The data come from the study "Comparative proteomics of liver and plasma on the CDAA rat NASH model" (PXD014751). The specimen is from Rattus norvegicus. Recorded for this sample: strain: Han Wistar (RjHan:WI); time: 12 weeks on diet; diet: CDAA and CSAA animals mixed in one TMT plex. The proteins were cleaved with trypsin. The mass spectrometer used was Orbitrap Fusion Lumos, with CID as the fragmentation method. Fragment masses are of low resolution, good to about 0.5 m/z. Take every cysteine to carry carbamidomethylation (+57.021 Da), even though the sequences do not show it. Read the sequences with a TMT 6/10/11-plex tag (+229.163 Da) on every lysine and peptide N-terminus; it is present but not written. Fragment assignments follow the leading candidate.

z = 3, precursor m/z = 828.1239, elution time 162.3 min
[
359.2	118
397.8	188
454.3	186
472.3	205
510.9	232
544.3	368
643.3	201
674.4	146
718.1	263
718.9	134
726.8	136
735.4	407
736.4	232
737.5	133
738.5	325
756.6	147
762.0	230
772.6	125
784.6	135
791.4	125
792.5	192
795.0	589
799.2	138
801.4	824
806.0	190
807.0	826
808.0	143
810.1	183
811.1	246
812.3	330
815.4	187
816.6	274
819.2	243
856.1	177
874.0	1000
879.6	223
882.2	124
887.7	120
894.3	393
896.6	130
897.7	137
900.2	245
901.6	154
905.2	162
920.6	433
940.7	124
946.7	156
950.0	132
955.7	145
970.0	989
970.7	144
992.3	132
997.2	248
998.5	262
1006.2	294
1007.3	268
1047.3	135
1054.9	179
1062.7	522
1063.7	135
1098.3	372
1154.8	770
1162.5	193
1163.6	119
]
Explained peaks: 970.0 is y(17)(2+) | 1154.8 is b(20)(2+) | 795.0 is b(13)(2+) | 894.3 is y(8) | 544.3 is b(4) | 738.5 is b(12)(2+) | 1006.2 is b(17)(2+) | 997.2 is b(17)-H2O(2+) | 510.9 is b(8)(2+) | 472.3 is y(4) | 397.8 is b(6)(2+) | 905.2 is b(15)(2+) | 674.4 is y(6) or b(11)(2+) | 955.7 is b(16)(2+)
Hits: {"IGGSIHLIVNNQLGYTTPAER": 0.99}
Explained intensity: 30% | Bond coverage: 9 of 20 | Measured neutral mass: 2481.350 Da